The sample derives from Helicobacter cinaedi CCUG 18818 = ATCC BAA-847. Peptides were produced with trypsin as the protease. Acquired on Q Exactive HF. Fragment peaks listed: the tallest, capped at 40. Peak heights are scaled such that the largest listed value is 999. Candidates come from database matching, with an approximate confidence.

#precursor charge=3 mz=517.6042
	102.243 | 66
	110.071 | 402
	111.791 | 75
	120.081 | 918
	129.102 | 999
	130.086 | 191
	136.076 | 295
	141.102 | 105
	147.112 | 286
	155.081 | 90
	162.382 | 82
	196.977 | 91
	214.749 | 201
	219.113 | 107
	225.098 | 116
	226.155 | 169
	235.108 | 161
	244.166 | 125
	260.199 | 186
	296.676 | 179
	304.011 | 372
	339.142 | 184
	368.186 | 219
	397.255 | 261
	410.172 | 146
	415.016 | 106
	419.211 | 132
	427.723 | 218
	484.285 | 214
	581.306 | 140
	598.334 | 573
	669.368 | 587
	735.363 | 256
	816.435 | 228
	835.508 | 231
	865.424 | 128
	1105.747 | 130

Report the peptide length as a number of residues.
It contains 13 residues.

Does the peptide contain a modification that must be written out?
Negative.

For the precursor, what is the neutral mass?
The expression (m/z − 1.00728) × 3 evaluates to 1549.791 Da.

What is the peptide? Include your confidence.
- KKEYADFANSHLK 0.99

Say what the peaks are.
129.102,b2²⁺
120.081,imm. F
669.368,y6
598.334,y5
110.071,imm. H
136.076,imm. Y
147.112,y1
397.255,y3
735.363,b6
816.435,y7
368.186,b6²⁺
484.285,y4
130.086,y1-NH3
260.199,y2
339.142,int NSH
235.108,int YA
581.306,y5-NH3
225.098,int SH
219.113,int FA